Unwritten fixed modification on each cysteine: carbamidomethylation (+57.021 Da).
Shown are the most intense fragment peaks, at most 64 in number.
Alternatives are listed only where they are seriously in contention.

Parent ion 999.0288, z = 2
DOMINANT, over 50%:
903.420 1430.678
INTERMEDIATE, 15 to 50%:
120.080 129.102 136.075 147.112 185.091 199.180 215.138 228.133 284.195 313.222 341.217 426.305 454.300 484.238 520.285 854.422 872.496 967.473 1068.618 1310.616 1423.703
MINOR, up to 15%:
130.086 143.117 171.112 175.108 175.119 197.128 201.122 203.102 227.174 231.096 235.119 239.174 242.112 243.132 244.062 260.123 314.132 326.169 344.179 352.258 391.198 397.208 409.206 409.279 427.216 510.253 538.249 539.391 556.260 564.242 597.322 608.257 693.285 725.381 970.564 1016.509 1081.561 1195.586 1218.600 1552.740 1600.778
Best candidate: IIGLGLPDTTIPIECQEK
Confidence in the match: 99%
Also possible: none
Mods: only the fixed ones
Chemical formula: C88H149N21O29S
Mass error: -6.0 ppm
Bond coverage: 11 of 17
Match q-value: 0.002
Peptide ends: one end was not made by the enzyme
Order not shown by the fragments: P7-D8, P12-I13, C15-E17
Peak identities: y1-H2O (129.102) | y1-NH3 (130.086) | y1 (147.112) | a2 (199.180) | b2 (227.174) | int. GLG (228.133) | b3 (284.195) | int. PDT (314.132) | int. LPD (326.169) | int. IGLG (341.217) | a5 (426.305) | int. LPDT (427.216) | b5 (454.300) | y4 (564.242) | y5 (693.285) | y7 (903.420) | y8 (1016.509) | y10 (1218.600) | y12 (1430.678) | y14 (1600.778)

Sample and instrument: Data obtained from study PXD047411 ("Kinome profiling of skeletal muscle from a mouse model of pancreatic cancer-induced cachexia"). Sample origin: Mus musculus. Sample conditions: strain: C57BL/6J; material: quadriceps muscle; extract: multiplexed kinase inhibitor bead enrichment. The proteins had been digested by trypsin. Fragment spectra were generated by HCD and measured on Q Exactive HF.